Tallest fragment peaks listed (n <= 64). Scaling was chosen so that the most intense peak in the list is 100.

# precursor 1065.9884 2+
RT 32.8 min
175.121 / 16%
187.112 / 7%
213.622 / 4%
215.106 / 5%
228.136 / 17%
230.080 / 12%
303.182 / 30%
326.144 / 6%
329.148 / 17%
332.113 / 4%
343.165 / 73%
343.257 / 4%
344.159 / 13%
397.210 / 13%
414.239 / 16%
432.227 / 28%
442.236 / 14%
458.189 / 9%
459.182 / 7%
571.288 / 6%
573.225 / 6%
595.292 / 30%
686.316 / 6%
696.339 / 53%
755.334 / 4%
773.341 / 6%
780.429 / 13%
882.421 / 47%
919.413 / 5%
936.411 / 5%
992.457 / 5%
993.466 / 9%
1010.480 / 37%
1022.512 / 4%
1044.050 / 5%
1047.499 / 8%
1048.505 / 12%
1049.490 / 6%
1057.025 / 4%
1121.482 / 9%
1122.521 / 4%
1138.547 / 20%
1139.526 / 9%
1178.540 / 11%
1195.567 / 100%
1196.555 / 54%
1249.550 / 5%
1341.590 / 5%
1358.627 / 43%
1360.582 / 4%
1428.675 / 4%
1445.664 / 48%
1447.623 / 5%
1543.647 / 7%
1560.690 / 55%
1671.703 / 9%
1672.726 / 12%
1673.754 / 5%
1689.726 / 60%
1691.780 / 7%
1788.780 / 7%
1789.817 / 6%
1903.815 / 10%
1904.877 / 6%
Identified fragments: 175.121 -> y1; 187.112 -> DV-CO internal; 215.106 -> DV internal; 228.136 -> b2; 230.080 -> ND internal; 303.182 -> y2; 326.144 -> b3-NH3; 329.148 -> NDV internal; 332.113 -> EDS internal; 343.165 -> b3; 414.239 -> a4; 432.227 -> y3; 442.236 -> b4; 571.288 -> b5; 595.292 -> y4; 686.316 -> b6; 696.339 -> y5; 755.334 -> b7-H2O; 773.341 -> b7; 882.421 -> y6; 936.411 -> b8; 992.457 -> y7-H2O; 993.466 -> y7-NH3; 1010.480 -> y7; 1121.482 -> b10; 1138.547 -> y8; 1178.540 -> y9-NH3; 1195.567 -> y9; 1249.550 -> b11; 1341.590 -> y10-NH3; 1358.627 -> y10; 1445.664 -> y11; 1543.647 -> y12-NH3; 1560.690 -> y12; 1671.703 -> y13-H2O; 1672.726 -> y13-NH3; 1689.726 -> y13; 1788.780 -> y14; 1903.815 -> y15
Proposed peptide: INDVEDSYGQQWTYEQR, high, 99%
Modifications: none
Chemical formula: C92H131N25O34
Error: +15.6 ppm
Matched intensity: 80%
Source protein: Sodium/potassium-transporting ATPase subunit alpha-1 (ATP1A1, P05023)
Protein's organism: Homo sapiens
Observed mass: 2129.962 Da
Residues the ladder does not order: I1-N2

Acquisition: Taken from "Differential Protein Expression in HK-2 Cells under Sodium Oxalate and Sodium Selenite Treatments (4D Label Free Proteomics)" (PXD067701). The sample comes from Homo sapiens. Conditions of this sample: strain: HK-2; material: cells. Protease: trypsin. Spectra were recorded on Q Exactive using HCD fragmentation.